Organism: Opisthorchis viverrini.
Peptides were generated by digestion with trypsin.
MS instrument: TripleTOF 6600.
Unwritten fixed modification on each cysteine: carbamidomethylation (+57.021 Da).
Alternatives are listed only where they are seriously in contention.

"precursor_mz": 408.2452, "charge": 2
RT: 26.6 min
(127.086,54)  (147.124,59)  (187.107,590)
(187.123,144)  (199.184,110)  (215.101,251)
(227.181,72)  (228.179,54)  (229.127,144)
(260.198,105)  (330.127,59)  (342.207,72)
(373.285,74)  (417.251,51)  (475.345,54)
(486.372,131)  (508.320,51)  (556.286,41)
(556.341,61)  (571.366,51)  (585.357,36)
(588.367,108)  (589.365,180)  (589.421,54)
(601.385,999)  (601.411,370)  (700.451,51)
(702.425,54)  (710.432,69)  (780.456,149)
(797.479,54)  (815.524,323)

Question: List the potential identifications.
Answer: DVDLLLK
Assignment confidence: 98%

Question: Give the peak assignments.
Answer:
a2: 187.107
b2: 215.101
y2: 260.198
b3: 330.127
y3: 373.285
y4: 486.372
b5: 556.286
y5: 601.385
y6: 700.451

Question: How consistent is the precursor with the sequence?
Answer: The calculated m/z comes out at 408.2473, for an error of -5.1 ppm.

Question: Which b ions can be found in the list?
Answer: b2, b3 and b5.